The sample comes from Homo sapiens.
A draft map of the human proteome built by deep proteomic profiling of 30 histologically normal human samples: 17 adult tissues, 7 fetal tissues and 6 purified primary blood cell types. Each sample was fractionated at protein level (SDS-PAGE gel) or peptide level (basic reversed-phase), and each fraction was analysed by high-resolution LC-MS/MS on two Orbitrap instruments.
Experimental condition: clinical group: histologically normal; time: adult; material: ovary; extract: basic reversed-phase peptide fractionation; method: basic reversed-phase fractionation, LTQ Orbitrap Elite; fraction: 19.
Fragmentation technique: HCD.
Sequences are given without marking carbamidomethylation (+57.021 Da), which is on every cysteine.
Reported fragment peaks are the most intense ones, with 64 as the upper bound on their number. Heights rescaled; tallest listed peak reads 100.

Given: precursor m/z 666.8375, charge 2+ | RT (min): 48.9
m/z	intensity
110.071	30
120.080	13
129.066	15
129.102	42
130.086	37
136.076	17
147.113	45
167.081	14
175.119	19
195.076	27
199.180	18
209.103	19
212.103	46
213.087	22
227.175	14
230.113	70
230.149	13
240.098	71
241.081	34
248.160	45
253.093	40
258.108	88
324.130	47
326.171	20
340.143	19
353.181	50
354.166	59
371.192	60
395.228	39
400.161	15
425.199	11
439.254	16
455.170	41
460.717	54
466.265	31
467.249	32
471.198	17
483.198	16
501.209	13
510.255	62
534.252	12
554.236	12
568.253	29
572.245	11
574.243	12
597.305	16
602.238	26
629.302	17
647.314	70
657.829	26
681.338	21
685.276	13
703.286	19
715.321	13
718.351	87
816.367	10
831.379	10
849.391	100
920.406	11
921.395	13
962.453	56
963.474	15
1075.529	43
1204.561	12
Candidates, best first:
#1 QELLMAHDFTK, probability 0.99
Modifications: none
Formula: C59H93N15O18S
Precursor error: +4.6 ppm
Cleavages seen: 9 of 10
From protein: EH domain-containing protein 2 (EHD2, Q9NZN4)
Protein's organism: Homo sapiens
Neutral mass: 1331.660 Da
Order taken from the database: Q1-E2
Fragment assignments: imm(H) 110.07; imm(F) 120.08; y1-18 129.10; y1-17 130.09; y1 147.11; internal-LL-28 199.18; internal-AH 209.10; internal-LL 227.18; a2 230.11; y2-18 230.15; b2-18 240.10; b2-17 241.08; y2 248.16; internal-HD 253.09; b2 258.11; internal-AHD 324.13; internal-MAH 340.14; b3-18 353.18; b3-17 354.17; b3 371.19; y3 395.23; internal-HDF 400.16; y7^2 425.20; internal-MAHD 455.17; b8-18^2 460.72; b4-18 466.27; b4-17 467.25; internal-AHDF 471.20; internal-HDFT 501.21; y4 510.26; b9-18^2 534.25; b5-18 597.31; y5-18 629.30; y5 647.31; prec-18^2 657.83; y6 718.35; y7-18 831.38; y7 849.39